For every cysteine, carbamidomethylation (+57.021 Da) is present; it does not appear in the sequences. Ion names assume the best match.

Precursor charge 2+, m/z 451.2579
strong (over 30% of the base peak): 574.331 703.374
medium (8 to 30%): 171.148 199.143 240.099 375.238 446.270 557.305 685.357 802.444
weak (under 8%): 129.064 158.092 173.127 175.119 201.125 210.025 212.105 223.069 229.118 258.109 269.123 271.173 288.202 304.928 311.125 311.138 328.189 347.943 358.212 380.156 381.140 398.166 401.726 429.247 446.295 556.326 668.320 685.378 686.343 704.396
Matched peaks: y1 = 175.119, y2 = 288.202, y3 = 375.238, y4 = 446.270, y5 = 574.331, y6 = 703.374, y7 = 802.444, y7²⁺ = 401.726, b2 = 199.143, b3 = 328.189, y1-NH3 = 158.092, y2-NH3 = 271.173, y3-NH3 = 358.212, y4-NH3 = 429.247, y5-H2O = 556.326, y5-NH3 = 557.305, y6-H2O = 685.357, y6-NH3 = 686.343, a2 = 171.148, internal-SL = 201.125, internal-VE = 229.118, internal-EQ-H2O = 240.099, internal-EQ = 258.109
Sequence: VVEQASLR
Certainty: firm, 99%
Theoretical neutral mass: 900.5029 Da | Matched intensity: 84% | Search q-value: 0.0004 | Observed mass: 900.501 Da | Residues whose order the peaks leave open: none

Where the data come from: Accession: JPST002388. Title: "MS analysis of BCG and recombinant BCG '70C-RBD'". Recorded for this sample: organism: Mycobacterium bovis BCG; medium: Sauton medium; extract: SDS-PAGE gel band, in-gel trypsin digest. Digestion protease: trypsin. The experiment used TripleTOF 5600 as its mass spectrometer.